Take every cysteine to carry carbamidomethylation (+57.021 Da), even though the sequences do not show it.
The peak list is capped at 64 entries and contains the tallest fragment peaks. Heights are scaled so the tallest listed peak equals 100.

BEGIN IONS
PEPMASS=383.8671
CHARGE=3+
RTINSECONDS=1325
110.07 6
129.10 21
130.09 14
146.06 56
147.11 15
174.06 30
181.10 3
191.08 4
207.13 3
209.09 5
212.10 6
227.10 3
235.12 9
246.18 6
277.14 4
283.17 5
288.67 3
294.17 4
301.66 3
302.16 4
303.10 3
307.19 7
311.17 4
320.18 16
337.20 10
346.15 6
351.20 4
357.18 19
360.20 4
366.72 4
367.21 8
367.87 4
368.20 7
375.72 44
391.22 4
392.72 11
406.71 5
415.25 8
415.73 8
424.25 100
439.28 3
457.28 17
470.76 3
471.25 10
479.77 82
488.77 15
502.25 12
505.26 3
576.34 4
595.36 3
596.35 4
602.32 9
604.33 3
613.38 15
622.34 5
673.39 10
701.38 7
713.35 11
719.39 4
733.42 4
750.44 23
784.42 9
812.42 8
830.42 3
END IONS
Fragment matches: 147.11 = y1 +K; 246.18 = y2 +V; 457.28 = y4 +PN; 613.38 = y5 +R; 307.19 = y5++; 750.44 = y6 +H; 375.72 = y6++; 424.25 = y7++ +P; 283.17 = y7+++; 488.77 = y8++ +E; 174.06 = b1 +[Acetyl]-M; 303.10 = b2 +E; 129.10 = y1-H2O; 130.09 = y1-NH3; 596.35 = y5-NH3; 733.42 = y6-NH3; 367.21 = y6-NH3++; 415.73 = y7-NH3++; 479.77 = y8-H2O++; 146.06 = a1; 207.13 = int(PH-CO); 209.09 = int(EP-H2O); 212.10 = int(PN); 227.10 = int(EP); 235.12 = int(PH); 294.17 = int(HR); 311.17 = int(PNV); 391.22 = int(PHR); 505.26 = int(HRPN); 602.32 = int(PHRPN); 701.38 = int(PHRPNV); 110.07 = Imm-H
Peptide candidates:
1. [Acetyl]-MEPHRPNVK (99%)
PTMs: acetylation on the N-terminus
Elemental formula: C49H80N16O14S
Error: +3.0 ppm
Share of listed intensity explained: 72%
Backbone bonds with an ion: 7 of 8
Source protein: Indoleamine 2,3-dioxygenase 2 (IDO2, Q6ZQW0)
Protein positions: 1-9
Species: Homo sapiens
Stretches of unproven order: P6-N7

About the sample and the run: The sample was taken from Homo sapiens. Peptides were produced with trypsin as the protease. The fragments were produced by HCD.